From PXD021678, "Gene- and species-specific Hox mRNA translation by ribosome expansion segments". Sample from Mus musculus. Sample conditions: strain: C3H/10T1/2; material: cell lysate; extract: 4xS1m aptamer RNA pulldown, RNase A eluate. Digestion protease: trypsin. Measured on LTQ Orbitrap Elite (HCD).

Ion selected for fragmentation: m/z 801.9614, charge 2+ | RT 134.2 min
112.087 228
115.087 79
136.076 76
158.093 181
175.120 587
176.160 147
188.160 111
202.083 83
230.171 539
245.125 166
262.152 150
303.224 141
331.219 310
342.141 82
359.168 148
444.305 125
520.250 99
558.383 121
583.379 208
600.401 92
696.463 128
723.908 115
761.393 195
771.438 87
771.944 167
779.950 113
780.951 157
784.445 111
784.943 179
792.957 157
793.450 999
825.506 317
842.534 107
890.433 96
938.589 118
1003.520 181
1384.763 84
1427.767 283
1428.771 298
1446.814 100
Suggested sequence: [TMT6plex]-TIRLELQGSNSR 0.99
PTMs: a TMT 6/10/11-plex tag on the N-terminus
Formula: C64[13C]4H120N21[15N]O22
Theoretical neutral mass: 1601.9052 Da
Share of listed intensity explained: 70%
Bonds covered: 8 of 11
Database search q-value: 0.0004
Source protein: Nucleolin (Ncl, P09405)
Taxon: Mus musculus
Residues whose order the peaks leave open: L6-Q7, G8-N10
Annotated peaks: {"793.450": "prec-NH3^2", "175.120": "y1", "230.171": "cleaved tag", "825.506": "b5-NH3", "331.219": "b1", "112.087": "imm. R-NH3", "583.379": "b3-NH3", "761.393": "y7", "1003.520": "y9", "158.093": "y1-NH3", "245.125": "y2-NH3", "792.957": "prec-H2O^2", "262.152": "y2", "359.168": "y3-NH3", "303.224": "a1", "696.463": "b4-NH3", "444.305": "b2", "938.589": "b6-NH3", "842.534": "b5", "520.250": "y5", "890.433": "y8", "600.401": "b3", "202.083": "int(SN)"}